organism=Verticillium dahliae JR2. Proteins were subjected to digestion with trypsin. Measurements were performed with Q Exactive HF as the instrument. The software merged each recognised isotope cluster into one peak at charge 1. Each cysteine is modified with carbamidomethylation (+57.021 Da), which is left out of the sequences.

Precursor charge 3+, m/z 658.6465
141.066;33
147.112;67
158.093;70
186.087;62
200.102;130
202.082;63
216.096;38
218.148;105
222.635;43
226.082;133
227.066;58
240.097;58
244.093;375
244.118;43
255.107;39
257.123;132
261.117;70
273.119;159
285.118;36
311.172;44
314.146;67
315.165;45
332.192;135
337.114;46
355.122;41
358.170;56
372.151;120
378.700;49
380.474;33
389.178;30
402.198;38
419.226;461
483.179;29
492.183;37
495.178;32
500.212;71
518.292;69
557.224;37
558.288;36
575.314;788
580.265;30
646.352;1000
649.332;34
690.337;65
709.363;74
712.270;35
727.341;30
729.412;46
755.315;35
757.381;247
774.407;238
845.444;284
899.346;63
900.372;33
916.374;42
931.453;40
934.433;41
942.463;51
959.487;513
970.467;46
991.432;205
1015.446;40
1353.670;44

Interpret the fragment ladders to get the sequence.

The precursor is at m/z 658.6465, its charge is 3+, and its neutral mass is 1972.918 Da.

y series (read from the C-terminus; start 19.018, water plus a proton):
y1 147.112: +128.094 = K
y2 218.148: +71.036 = A
y3 332.192: +114.044 = N
y4 419.226: +87.034 = S
y5 518.292: +99.066 = V
y6 575.314: +57.022 = G
y7 646.352: +71.038 = A
y8 774.407: +128.055 = Q
y9 845.444: +71.037 = A
y10 959.487: +114.043 = N
Intact peptide (MH+) less the final y ion: 1014.44 = a gap, left open

b series read N-terminus first; origin at a proton (1.007):
b2 244.093: +243.086 = a mass that would fit D + Q, or E + N, or G + W
b3 372.151: +128.058 = Q
b4 500.212: +128.061 = Q
b5 557.224: +57.012 = G
b? 916.374: +359.150 = a gap, left open
b? 1015.446: +99.072 = V

The steps fix [243.086 Da]QQG[359.150 Da]VNAQAGVSNAK, where a mass stands for residues that they leave open.

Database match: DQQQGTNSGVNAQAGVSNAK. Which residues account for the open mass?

- DQ: calculated 243.086, observed 243.086
- TNSG: calculated 359.144, observed 359.150
Its calculated mass is 1972.920 Da, and the precursor gives 1972.918.

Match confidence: almost certain, 99%
Annotated peaks: y(1) = 147.112, internal-QG-CO = 158.093, internal-QG = 186.087, internal-AQ = 200.102, internal-NS = 202.082, a(2) = 216.096, y(2) = 218.148, b(2)-H2O = 226.082, b(2)-NH3 = 227.066, b(2) = 244.093, internal-GTN-H2O = 255.107, internal-QQ = 257.123, internal-GTN = 273.119, internal-QQG = 314.146, y(3)-NH3 = 315.165, y(3) = 332.192, b(3)-NH3 = 355.122, internal-NSGV = 358.170, b(3) = 372.151, y(8)-H2O++ = 378.700, y(4)-NH3 = 402.198, y(4) = 419.226, b(4)-NH3 = 483.179, b(4) = 500.212, y(5) = 518.292, b(5) = 557.224, y(12)++ = 558.288, y(6) = 575.314, y(7) = 646.352, y(15)++ = 709.363, y(8)-NH3 = 757.381, y(8) = 774.407, y(9) = 845.444, b(9)-NH3 = 899.346, b(9) = 916.374, y(10)-NH3 = 942.463, y(10) = 959.487, b(10) = 1015.446